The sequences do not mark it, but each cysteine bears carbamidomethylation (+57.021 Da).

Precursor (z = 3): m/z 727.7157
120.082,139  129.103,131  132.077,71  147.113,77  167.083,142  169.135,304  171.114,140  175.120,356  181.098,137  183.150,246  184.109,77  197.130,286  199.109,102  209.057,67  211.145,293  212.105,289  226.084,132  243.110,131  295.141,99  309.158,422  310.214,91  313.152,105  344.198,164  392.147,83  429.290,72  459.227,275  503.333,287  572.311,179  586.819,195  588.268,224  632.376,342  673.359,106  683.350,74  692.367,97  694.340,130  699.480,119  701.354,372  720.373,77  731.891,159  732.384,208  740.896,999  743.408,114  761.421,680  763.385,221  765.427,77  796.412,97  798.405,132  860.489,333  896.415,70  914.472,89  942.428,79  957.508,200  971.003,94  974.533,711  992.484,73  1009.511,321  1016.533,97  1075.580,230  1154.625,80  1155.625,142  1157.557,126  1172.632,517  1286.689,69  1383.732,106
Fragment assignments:
740.896,y13(2+)
974.533,y8
761.421,y6
1172.632,y10
309.158,internal-PPN
701.354,b6
175.120,y1
632.376,y5
860.489,y7
1009.511,b9
169.135,internal-PV-28
211.145,b2
212.105,internal-PN
503.333,y4
197.130,internal-PV
459.227,internal-PVFD
183.150,a2
1075.580,y9
588.268,internal-PVFDE
732.384,y13-17(2+)
957.508,y8-17
586.819,y10(2+)
572.311,b5
344.198,internal-PVF
731.891,y13-18(2+)
171.114,internal-PT-28
120.082,immonium F
181.098,internal-PT-18
798.405,b7
743.408,y6-18
1383.732,y12
673.359,a6
313.152,internal-NPT
199.109,internal-PT
295.141,internal-NPT-18
692.367,y12(2+)
796.412,y14-18(2+)
310.214,b3
392.147,internal-FDE
1154.625,y10-18
184.109,internal-PN-28
683.350,b6-18
992.484,b9-17
Possible sequences: {"LPVFDEPPNPTNVEESLKR": "99%"}
Molecular formula: C97H153N25O32; Calculated monoisotopic mass: 2180.1113 Da; Mass error: +6.4 ppm; Intensity explained: 83%; Bonds covered: 13 of 18; Protein's organism: Homo sapiens; Order not shown by the fragments: L1-P2, F4-D5, P8-N9, S16-K18

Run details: The sample derives from Homo sapiens. The peptide ions were fragmented by HCD.